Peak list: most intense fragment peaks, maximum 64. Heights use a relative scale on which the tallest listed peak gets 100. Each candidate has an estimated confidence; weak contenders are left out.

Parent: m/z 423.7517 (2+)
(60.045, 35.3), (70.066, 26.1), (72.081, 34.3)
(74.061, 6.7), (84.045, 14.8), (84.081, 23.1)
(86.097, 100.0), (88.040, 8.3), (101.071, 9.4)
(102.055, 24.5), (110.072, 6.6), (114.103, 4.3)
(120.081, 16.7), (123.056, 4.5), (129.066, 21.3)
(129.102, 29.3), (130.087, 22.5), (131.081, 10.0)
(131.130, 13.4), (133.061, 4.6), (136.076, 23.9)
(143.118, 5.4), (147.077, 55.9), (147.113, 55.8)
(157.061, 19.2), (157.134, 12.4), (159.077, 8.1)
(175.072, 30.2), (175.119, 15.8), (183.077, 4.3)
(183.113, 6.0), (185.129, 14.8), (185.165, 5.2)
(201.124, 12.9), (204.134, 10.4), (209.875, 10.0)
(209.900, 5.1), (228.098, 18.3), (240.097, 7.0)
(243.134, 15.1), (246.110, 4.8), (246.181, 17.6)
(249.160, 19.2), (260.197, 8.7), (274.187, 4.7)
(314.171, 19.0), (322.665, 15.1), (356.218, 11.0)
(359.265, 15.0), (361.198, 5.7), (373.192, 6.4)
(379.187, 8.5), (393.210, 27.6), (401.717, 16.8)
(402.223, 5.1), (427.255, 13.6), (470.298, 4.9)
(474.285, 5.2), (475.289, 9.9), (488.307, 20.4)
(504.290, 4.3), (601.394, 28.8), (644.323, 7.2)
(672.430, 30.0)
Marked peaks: a(1)+ (60.045), imm(V) (72.081), imm(E-H2O) (84.045), imm(K-NH3) (84.081), imm(L/I) (86.097), imm(E) (102.055), y(1)-H2O+ (129.102), y(1)-NH3+ (130.087), SA-CO internal (131.081), a(2)+ (147.077), y(1)+ (147.113), b(2)-H2O+ (157.061), AL-CO internal (157.134), SA internal (159.077), b(2)+ (175.072), AL internal (185.129), b(3)-H2O+ (228.098), LE internal (243.134), b(3)+ (246.110), y(2)+ (246.181), ALE internal (314.171), LEL internal (356.218), y(3)+ (359.265), ALEL internal (427.255), y(4)-H2O+ (470.298), y(4)+ (488.307), y(5)+ (601.394), y(6)+ (672.430)
Proposed peptide: SSALELVK (firm, 99%)
Mods: none; Backbone bonds with an ion: 6 of 7; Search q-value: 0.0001; From protein: Importin-beta N-terminal domain-containing protein (TGGT1_253730, S7VVD4); Location: 445-452; Taxon: Toxoplasma gondii; Order not shown by the fragments: none

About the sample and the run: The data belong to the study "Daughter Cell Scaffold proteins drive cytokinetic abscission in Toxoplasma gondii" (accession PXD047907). Source organism: Toxoplasma gondii GT1. Peptides were produced with trypsin as the protease. Acquisition instrument: Q Exactive.